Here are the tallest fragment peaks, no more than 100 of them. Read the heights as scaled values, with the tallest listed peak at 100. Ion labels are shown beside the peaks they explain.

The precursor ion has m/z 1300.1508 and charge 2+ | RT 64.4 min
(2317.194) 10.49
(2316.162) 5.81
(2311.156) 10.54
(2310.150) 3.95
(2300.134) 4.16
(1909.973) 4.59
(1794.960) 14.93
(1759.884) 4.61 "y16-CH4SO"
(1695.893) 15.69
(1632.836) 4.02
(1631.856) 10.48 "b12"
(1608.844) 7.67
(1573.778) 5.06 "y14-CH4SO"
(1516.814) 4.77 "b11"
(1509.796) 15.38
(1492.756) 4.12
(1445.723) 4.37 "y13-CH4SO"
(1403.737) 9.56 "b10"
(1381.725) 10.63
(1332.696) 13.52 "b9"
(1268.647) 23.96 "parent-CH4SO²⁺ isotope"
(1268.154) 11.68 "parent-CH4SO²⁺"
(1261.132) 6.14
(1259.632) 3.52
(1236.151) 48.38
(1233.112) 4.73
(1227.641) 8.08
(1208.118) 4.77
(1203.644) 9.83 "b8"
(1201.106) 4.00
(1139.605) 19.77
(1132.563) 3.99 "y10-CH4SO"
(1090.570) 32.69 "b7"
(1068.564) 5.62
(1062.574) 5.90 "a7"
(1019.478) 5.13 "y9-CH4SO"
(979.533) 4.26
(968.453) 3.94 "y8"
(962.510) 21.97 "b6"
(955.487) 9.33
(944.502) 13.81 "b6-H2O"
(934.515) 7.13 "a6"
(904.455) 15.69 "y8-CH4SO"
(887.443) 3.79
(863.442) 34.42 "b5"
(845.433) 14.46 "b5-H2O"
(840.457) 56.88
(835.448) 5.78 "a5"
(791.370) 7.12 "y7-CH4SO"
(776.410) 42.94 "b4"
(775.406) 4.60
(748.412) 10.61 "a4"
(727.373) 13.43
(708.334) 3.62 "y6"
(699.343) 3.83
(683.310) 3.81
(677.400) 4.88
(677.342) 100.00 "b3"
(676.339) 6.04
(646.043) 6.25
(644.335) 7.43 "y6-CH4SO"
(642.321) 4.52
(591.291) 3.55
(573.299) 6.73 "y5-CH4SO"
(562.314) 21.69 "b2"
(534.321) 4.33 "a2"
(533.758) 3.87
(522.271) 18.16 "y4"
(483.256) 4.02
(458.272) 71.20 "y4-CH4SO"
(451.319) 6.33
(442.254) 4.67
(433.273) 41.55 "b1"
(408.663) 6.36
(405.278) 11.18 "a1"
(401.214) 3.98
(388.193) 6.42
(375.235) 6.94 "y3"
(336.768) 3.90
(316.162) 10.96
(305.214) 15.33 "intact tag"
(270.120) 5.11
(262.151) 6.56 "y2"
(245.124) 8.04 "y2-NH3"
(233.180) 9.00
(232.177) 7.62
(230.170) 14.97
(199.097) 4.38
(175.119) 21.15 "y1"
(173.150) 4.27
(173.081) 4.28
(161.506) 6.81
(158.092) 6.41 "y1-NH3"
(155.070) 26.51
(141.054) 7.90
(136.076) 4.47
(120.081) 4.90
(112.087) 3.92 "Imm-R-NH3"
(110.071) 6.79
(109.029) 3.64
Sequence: [TMTpro]-QEDVSVQLEALDIM[Oxidation]ADM[Oxidation]LSR
Conf.: 0.99
Modifications: a TMTpro tag on the N-terminus, oxidation on M14 and oxidation on M17
Intensity explained: 57%
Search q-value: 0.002
Source protein: Cullin-associated NEDD8-dissociated protein 1 (CAND1, Q86VP6)
Protein's organism: Homo sapiens
Precursor neutral mass: 2598.287 Da

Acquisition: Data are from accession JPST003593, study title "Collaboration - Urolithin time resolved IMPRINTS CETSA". The sample was prepared from Homo sapiens. The sample: strain: HEK293; material: cells; fraction: 2. Digestion was done with trypsin. Spectra were recorded on Q Exactive using HCD fragmentation.